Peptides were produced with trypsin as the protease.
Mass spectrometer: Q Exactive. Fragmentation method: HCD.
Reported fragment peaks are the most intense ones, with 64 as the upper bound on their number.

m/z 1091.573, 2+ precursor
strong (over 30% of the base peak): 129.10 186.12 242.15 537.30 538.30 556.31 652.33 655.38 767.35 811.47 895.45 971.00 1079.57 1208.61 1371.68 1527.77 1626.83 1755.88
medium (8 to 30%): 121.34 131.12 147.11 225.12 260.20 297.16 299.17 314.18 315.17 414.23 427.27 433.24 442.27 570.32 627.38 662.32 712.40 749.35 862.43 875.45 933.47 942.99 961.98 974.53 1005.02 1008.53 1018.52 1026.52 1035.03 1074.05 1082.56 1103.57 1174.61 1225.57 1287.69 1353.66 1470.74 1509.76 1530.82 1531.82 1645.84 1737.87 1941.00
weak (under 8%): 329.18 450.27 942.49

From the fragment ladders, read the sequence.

The precursor sits at m/z 1091.573 with charge 2+, so the neutral mass is 2181.131 Da.

Beginning at water plus a proton (19.018), read the y ions from the C-terminus:
y1 147.11: +128.09 = K
y2 260.20: +113.09 = L/I
y3 450.27: +190.07 = W(+3.99)
y4 537.30: +87.03 = S
y5 652.33: +115.03 = D
y6 767.35: +115.02 = D
y7 895.45: +128.10 = K
y8 1008.53: +113.08 = L/I
y9 1079.57: +71.04 = A
y10 1208.61: +129.04 = E
y11 1371.68: +163.07 = Y
y12 1470.74: +99.06 = V
y13 1527.77: +57.03 = G
y14 1626.83: +99.06 = V
y15 1755.88: +129.05 = E
y17 1941.00: +185.12 = possibly G + K (order not shown)
MH+ minus the last y ion: 241.14 = possibly L/I + Q (order not shown)

Reading the b ions from the N-terminus, with a proton (1.007) as the start:
b2 242.15: +241.14 = possibly L/I + Q (order not shown)
b3 299.17: +57.02 = G
b4 427.27: +128.10 = K
b5 556.31: +129.04 = E
b6 655.38: +99.07 = V
b7 712.40: +57.02 = G
b8 811.47: +99.07 = V
b9 974.53: +163.06 = Y
b10 1103.57: +129.04 = E
b11 1174.61: +71.04 = A
b12 1287.69: +113.08 = L/I
b14 1530.82: +243.13 = possibly D + K, or R + S (order not shown)
b15 1645.84: +115.02 = D

That gives [241.14 Da]GKEVGVYEALKDDSW(kyn)LK; these steps do not settle the rest. L is written for L/I.

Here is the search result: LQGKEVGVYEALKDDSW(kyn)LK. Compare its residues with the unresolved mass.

241.14 Da is LQ, whose residues add up to 241.143.
The peptide's calculated mass is 2181.132 Da.

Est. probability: 90%
Marked peaks: y1-H2O (129.10) | y1 (147.11) | int. GK (186.12) | b2-NH3 (225.12) | b2 (242.15) | y2 (260.20) | int. GKE-H2O (297.16) | b3 (299.17) | int. QGK (314.18) | int. GKE (315.17) | int. GKEV (414.23) | b4 (427.27) | y3-NH3 (433.24) | int. EALK (442.27) | y3 (450.27) | y4 (537.30) | b5-H2O (538.30) | b5 (556.31) | a6 (627.38) | y5 (652.33) | b6 (655.38) | b7 (712.40) | y6-H2O (749.35) | y6 (767.35) | b8 (811.47) | y7 (895.45) | y16²⁺ (942.49) | y16²⁺ iso1 (942.99) | b17²⁺ (961.98) | y17²⁺ (971.00) | b9 (974.53) | y8 (1008.53) | b18²⁺ (1018.52) | y18-NH3²⁺ (1026.52) | y18²⁺ (1035.03) | y9 (1079.57) | precursor-H2O²⁺ (1082.56) | b10 (1103.57) | b11 (1174.61) | y10 (1208.61) | b12 (1287.69) | y11-H2O (1353.66) | y11 (1371.68) | y12 (1470.74) | y13-H2O (1509.76) | y13 (1527.77) | b14 (1530.82) | b14 iso1 (1531.82) | y14 (1626.83) | b15 (1645.84) | y15-H2O (1737.87) | y15 (1755.88) | y17 (1941.00)